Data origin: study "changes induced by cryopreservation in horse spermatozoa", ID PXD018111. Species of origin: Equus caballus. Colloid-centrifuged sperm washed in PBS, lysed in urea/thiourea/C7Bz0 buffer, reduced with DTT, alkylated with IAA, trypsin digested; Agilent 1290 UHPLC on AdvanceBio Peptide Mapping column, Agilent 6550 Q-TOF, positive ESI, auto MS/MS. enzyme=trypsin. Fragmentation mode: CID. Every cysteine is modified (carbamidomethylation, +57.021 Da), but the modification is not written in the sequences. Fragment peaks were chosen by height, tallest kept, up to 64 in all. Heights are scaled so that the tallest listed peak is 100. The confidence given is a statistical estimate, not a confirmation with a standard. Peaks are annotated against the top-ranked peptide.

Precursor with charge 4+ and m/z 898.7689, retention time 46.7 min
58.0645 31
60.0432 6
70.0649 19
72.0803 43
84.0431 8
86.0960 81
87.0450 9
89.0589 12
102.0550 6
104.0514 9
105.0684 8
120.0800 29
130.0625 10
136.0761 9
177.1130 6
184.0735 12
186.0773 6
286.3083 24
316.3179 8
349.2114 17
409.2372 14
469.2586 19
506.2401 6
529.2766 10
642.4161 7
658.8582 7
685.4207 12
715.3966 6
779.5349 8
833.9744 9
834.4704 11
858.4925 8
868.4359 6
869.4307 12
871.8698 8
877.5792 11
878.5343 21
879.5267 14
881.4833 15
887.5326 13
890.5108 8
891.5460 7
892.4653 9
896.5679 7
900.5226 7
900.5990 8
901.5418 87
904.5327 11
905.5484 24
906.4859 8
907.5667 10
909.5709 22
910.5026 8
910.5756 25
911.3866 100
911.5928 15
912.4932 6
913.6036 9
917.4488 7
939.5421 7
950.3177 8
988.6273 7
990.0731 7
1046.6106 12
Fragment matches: 86.0960: immonium L/I, 72.0803: immonium V, 120.0800: immonium F, 70.0649: immonium P, 1046.6106: y19²⁺, 104.0514: immonium M, 990.0731: y18²⁺, 658.8582: b12²⁺, 939.5421: y17²⁺, 715.3966: b13²⁺, 60.0432: immonium S
Interpretation: MFGVSLRDPSLLLAITVIGVTVLLFTLKSMNSR
Probability: 60%
Alternative assignments: nothing close
Observed mass: 3591.046 Da